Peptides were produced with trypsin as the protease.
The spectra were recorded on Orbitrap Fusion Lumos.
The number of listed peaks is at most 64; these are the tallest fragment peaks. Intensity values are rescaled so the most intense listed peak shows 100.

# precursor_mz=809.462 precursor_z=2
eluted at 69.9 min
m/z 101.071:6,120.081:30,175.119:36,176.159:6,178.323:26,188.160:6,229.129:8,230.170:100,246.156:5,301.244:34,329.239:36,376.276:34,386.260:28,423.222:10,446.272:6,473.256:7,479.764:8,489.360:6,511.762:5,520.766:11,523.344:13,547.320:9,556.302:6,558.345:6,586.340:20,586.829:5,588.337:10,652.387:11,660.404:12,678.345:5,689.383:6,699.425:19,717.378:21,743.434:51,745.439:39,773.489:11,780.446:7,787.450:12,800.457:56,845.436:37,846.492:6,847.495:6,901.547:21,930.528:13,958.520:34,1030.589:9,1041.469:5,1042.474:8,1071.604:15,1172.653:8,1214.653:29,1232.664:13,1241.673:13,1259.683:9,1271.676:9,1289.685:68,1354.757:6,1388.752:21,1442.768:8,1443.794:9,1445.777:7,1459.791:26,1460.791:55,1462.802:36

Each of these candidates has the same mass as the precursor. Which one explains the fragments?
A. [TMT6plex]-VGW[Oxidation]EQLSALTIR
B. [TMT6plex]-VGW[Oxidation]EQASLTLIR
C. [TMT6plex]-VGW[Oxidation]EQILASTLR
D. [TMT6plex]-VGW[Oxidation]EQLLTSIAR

Choose D, [TMT6plex]-VGW[Oxidation]EQLLTSIAR. Match counts for b and y ions: 14 for A, 12 for B, 16 for C and 20 for D.

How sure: 90%
Peak annotations: 230.170 -> cleaved tag, 1289.685 -> y11, 800.457 -> p-H2O^2, 845.436 -> b5, 175.119 -> y1, 329.239 -> b1, 301.244 -> a1, 958.520 -> b6, 1214.653 -> y10-H2O, 386.260 -> b2, 717.378 -> b4, 901.547 -> y8, 1071.604 -> b7, 1232.664 -> y10, 1241.673 -> b9-H2O, 930.528 -> a6, 660.404 -> y6, 773.489 -> y7, 588.337 -> b3, 1271.676 -> y11-H2O, 1259.683 -> b9, 1030.589 -> y9, 1443.794 -> b11, 547.320 -> y5, 229.129 -> y2-NH3, 1172.653 -> b8, 446.272 -> y4, 689.383 -> a4, 101.071 -> immonium Q, 1354.757 -> b10-H2O, 246.156 -> y2